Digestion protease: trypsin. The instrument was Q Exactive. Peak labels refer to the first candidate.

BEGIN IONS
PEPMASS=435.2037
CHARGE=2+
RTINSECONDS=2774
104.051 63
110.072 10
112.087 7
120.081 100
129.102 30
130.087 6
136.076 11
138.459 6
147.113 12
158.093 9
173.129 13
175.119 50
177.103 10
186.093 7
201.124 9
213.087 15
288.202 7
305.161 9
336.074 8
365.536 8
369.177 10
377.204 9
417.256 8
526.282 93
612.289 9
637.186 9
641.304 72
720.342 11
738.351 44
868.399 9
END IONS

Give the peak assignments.
- y1 +R, 175.119
- y4 +FGF, 526.282
- y5 +D, 641.304
- y6 +P, 738.351
- y1-NH3, 158.093
- y2-NH3, 305.161
- y6-H2O, 720.342
- internal PD, 213.087
- M immonium, 104.051
- R-NH3 immonium, 112.087
- F immonium, 120.081

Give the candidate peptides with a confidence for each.
MPDFGFR
ID confidence: 95%
Also possible: none close